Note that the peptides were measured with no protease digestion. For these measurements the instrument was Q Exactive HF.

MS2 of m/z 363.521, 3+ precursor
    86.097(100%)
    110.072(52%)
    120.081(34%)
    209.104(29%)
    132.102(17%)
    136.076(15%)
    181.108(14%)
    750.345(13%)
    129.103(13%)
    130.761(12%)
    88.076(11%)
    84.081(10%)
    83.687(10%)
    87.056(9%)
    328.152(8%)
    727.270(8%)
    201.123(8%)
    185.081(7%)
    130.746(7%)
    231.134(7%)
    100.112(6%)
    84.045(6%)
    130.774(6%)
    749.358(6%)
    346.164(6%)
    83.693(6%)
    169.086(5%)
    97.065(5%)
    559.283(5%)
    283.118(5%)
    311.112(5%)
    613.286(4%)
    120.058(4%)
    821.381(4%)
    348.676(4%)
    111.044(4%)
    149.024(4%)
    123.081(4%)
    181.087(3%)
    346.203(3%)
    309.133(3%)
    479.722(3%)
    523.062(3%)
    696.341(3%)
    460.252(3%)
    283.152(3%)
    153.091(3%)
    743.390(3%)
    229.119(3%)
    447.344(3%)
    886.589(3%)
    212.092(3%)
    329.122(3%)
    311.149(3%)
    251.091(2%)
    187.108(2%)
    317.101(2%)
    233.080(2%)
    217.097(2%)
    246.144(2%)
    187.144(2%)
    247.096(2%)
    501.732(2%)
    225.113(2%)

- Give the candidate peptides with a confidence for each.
  HAHGRHFNL (99%)

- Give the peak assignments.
  L/I immonium (86.097), N immonium (87.056), H immonium (110.072), F immonium (120.081), y1 (132.102), a2 (181.108), b2 (209.104), y2-NH3 (229.119), y2 (246.144), b3-H2O (328.152), b3 (346.164), b6^2+ (348.676), b5 (559.283), b6 (696.341), y6 (743.390)

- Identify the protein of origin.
  Disintegrin and metalloproteinase domain-containing protein 10 (ADAM10, O14672), residues 65 to 73.

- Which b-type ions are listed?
  b2, b3, b5 and b6.